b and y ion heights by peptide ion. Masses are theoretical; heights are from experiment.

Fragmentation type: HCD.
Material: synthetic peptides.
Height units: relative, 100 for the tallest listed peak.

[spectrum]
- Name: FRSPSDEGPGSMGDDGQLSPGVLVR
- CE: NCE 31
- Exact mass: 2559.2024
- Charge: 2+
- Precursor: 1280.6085
  175.119 -> 28 [y(1)]
  274.187 -> 4 [y(2)]
  304.177 -> 11 [b(2)]
  387.271 -> 4 [y(3)]
  391.209 -> 10 [b(3)]
  640.414 -> 19 [y(6)]
  690.321 -> 100 [b(6)]
  727.446 -> 9 [y(7)]
  819.363 -> 23 [b(7)]
  840.530 -> 2 [y(8)]
  876.385 -> 4 [b(8)]
  1025.610 -> 80 [y(10)]
  1140.637 -> 30 [y(11)]
  1255.664 -> 2 [y(12)]
  1312.686 -> 3 [y(13)]
  1420.580 -> 18 [b(14)]
  1535.607 -> 29 [b(15)]
  1741.854 -> 5 [y(18)]

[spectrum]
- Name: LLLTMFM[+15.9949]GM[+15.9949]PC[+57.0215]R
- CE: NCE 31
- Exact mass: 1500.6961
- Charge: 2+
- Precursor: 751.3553
  175.119 -> 15 [y(1)]
  227.175 -> 100 [b(2)]
  340.259 -> 13 [b(3)]
  432.202 -> 58 [y(3)]
  441.307 -> 11 [b(4)]
  465.685 -> 15 [y(7)(2+)]
  531.205 -> 8 [y(8)(2+)]
  572.348 -> 3 [b(5)]
  579.238 -> 5 [y(4)]
  581.729 -> 7 [y(9)(2+)]
  636.259 -> 37 [y(5)]
  638.271 -> 8 [y(10)(2+)]
  783.295 -> 27 [y(6)]
  930.363 -> 56 [y(7)]
  1061.404 -> 35 [y(8)]
  1162.451 -> 46 [y(9)]
  1275.535 -> 19 [y(10)]

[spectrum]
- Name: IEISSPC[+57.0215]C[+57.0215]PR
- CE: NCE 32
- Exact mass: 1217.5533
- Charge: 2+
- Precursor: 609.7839
  175.119 -> 4 [y(1)]
  243.134 -> 97 [b(2)]
  272.172 -> 8 [y(2)]
  345.147 -> 18 [y(5)(2+)]
  356.218 -> 6 [b(3)]
  388.663 -> 9 [y(6)(2+)]
  432.202 -> 6 [y(3)]
  443.250 -> 2 [b(4)]
  592.233 -> 6 [y(4)]
  689.286 -> 72 [y(5)]
  776.318 -> 38 [y(6)]
  863.350 -> 100 [y(7)]
  976.434 -> 73 [y(8)]
  1105.476 -> 15 [y(9)]

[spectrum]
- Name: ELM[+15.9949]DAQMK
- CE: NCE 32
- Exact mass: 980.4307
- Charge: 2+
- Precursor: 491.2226
  147.113 -> 64 [y(1)]
  243.134 -> 8 [b(2)]
  278.153 -> 44 [y(2)]
  370.159 -> 20 [y(6)(2+)]
  406.212 -> 22 [y(3)]
  426.701 -> 6 [y(7)(2+)]
  477.249 -> 42 [y(4)]
  592.276 -> 100 [y(5)]
  739.311 -> 59 [y(6)]

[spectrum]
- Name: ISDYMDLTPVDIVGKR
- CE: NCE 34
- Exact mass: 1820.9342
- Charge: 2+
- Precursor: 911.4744
  175.119 -> 23 [y(1)]
  201.123 -> 9 [b(2)]
  303.214 -> 3 [y(2)]
  316.150 -> 26 [b(3)]
  360.235 -> 6 [y(3)]
  442.272 -> 5 [y(8)(2+)]
  459.304 -> 4 [y(4)]
  479.214 -> 4 [b(4)]
  572.388 -> 28 [y(5)]
  610.254 -> 3 [b(5)]
  687.415 -> 8 [y(6)]
  725.281 -> 7 [b(6)]
  883.536 -> 100 [y(8)]
  984.584 -> 45 [y(9)]
  1097.668 -> 29 [y(10)]
  1212.695 -> 37 [y(11)]
  1343.735 -> 22 [y(12)]
  1506.798 -> 3 [y(13)]
  1621.825 -> 3 [y(14)]

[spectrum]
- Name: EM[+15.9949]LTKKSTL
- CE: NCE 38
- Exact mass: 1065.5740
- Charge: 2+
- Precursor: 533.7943
  132.102 -> 42 [y(1)]
  233.150 -> 53 [y(2)]
  277.085 -> 70 [b(2)]
  339.213 -> 14 [y(6)(2+)]
  390.169 -> 11 [b(3)]
  395.755 -> 22 [y(7)(2+)]
  417.723 -> 4 [b(7)(2+)]
  448.277 -> 91 [y(4)]
  468.247 -> 20 [b(8)(2+)]
  469.273 -> 15 [y(8)(2+)]
  576.372 -> 76 [y(5)]
  677.419 -> 100 [y(6)]
  747.407 -> 8 [b(6)]
  790.503 -> 62 [y(7)]
  834.439 -> 4 [b(7)]
  935.487 -> 7 [b(8)]

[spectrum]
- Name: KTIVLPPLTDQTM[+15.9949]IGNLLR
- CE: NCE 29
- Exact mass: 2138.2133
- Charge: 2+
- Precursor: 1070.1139
  175.119 -> 4 [y(1)]
  230.150 -> 4 [b(2)]
  343.234 -> 11 [b(3)]
  442.302 -> 23 [b(4)]
  555.386 -> 100 [b(5)]
  572.352 -> 2 [y(5)]
  652.439 -> 7 [b(6)]
  744.398 -> 3 [y(13)(2+)]
  792.924 -> 80 [y(14)(2+)]
  832.471 -> 1 [y(7)]
  849.466 -> 6 [y(15)(2+)]
  862.576 -> 2 [b(8)]
  1061.577 -> 11 [y(9)]
  1078.651 -> 2 [b(10)]
  1176.604 -> 2 [y(10)]
  1277.652 -> 2 [y(11)]
  1487.789 -> 4 [y(13)]
  1584.841 -> 22 [y(14)]

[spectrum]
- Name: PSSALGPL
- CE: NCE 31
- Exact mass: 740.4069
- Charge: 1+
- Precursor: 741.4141
  185.092 -> 10 [b(2)]
  229.155 -> 64 [y(2)]
  272.124 -> 21 [b(3)]
  286.176 -> 39 [y(3)]
  343.161 -> 100 [b(4)]
  399.260 -> 16 [y(4)]
  456.245 -> 55 [b(5)]
  513.267 -> 23 [b(6)]

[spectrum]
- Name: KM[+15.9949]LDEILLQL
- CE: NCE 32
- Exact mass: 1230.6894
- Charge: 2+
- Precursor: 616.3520
  132.102 -> 8 [y(1)]
  260.160 -> 24 [y(2)]
  276.138 -> 2 [b(2)]
  317.149 -> 1 [b(5)(2+)]
  373.245 -> 5 [y(3)]
  373.691 -> 3 [b(6)(2+)]
  389.222 -> 4 [b(3)]
  430.233 -> 7 [b(7)(2+)]
  504.249 -> 5 [b(4)]
  633.291 -> 19 [b(5)]
  746.375 -> 78 [b(6)]
  859.459 -> 100 [b(7)]
  972.543 -> 29 [b(8)]
  1100.602 -> 3 [b(9)]